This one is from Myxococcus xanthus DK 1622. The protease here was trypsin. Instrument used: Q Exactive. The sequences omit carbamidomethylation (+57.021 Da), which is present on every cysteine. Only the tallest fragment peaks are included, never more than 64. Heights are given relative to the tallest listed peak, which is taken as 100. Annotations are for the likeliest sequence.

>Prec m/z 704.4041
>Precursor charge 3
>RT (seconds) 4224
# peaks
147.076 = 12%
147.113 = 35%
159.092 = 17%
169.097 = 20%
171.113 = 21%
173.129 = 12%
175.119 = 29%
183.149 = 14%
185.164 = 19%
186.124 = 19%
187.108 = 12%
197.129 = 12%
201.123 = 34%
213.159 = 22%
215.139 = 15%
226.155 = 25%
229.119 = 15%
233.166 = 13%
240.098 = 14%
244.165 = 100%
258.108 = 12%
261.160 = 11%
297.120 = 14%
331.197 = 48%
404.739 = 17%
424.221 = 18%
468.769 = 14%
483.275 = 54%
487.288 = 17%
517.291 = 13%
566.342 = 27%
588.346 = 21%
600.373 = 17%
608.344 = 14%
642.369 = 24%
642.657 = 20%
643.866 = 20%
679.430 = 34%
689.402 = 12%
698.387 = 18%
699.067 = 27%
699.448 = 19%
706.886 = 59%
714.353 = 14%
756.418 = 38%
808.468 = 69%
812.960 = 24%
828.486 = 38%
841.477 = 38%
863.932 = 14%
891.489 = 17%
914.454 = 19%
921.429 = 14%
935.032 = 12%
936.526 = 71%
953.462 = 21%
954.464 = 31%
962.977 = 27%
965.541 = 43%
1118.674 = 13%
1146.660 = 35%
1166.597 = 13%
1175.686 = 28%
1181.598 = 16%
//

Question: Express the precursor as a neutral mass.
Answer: It comes to 2110.190 Da, via (m/z − 1.00728) × 3.

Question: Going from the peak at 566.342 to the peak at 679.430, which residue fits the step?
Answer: With a residue mass of 113.084, leucine or isoleucine (L/I) matches the gap of 113.088.

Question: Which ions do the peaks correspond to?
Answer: 147.113 y1; 169.097 PA internal; 171.113 LG internal; 185.164 VL-CO internal; 187.108 VS internal; 201.123 EV-CO internal; 213.159 VL internal; 226.155 y2-H2O; 229.119 EV internal; 240.098 EQ-H2O internal; 244.165 y2; 258.108 EQ internal; 331.197 y3; 404.739 b8++; 468.769 b9++; 483.275 y9++; 487.288 y5; 517.291 b10++; 566.342 b6; 588.346 y11++; 600.373 y6; 642.369 b12++; 643.866 y12-NH3++; 679.430 b7; 689.402 PLHEVL internal; 699.448 y7; 706.886 b13++; 756.418 b14++; 808.468 b8; 812.960 b15++; 828.486 y8; 841.477 b16++; 936.526 b9; 965.541 y9; 1118.674 a11; 1146.660 b11; 1175.686 y11

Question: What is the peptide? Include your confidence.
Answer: RPAGALLEQPLHEVLGVSPK (99%)

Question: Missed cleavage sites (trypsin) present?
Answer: No site was missed.

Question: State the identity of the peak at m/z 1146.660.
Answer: m/z 1146.660, ion b11, the first 11 residues (RPAGALLEQPL), charge 1+.

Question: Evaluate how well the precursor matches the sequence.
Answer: The deviation from the calculated m/z of 704.4039 is +0.3 ppm.